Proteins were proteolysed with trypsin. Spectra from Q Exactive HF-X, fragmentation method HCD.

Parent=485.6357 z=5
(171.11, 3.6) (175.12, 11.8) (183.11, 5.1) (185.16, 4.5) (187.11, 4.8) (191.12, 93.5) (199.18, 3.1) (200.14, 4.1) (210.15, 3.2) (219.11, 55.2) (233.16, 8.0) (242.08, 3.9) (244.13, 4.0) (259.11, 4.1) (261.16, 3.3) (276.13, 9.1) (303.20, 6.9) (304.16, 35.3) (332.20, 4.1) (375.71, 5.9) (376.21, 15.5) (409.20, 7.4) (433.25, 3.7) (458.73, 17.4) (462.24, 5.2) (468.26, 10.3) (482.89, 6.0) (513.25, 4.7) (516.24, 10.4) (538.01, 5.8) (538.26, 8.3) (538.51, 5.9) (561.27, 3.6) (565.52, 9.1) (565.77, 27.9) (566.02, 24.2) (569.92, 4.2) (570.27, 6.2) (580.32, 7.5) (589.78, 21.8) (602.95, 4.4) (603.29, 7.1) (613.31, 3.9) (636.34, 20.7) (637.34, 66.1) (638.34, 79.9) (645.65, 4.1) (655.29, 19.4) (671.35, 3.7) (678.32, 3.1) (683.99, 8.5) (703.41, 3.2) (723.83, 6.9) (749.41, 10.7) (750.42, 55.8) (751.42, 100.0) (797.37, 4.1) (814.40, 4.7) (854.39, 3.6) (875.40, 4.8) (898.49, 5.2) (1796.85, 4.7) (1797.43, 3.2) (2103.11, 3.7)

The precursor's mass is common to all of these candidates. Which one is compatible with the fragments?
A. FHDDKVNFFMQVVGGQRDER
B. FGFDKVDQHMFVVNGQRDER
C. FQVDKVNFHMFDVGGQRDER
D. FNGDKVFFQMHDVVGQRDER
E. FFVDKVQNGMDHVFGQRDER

Choose C, FQVDKVNFHMFDVGGQRDER.

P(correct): 99%
Interpreted peaks:
  175.12 y1
  304.16 y2
  409.20 y7²⁺
  458.73 y8²⁺
  516.24 y9²⁺
  589.78 y10²⁺
  655.29 y11²⁺
  723.83 y12²⁺
  482.89 y12³⁺
  797.37 y13²⁺
  854.39 y14²⁺
  569.92 y14³⁺
  602.95 y15³⁺
  645.65 y16³⁺
  683.99 y17³⁺
  276.13 b2
  259.11 b2-NH3
  814.40 b7-NH3
  603.29 y15³⁺ 13C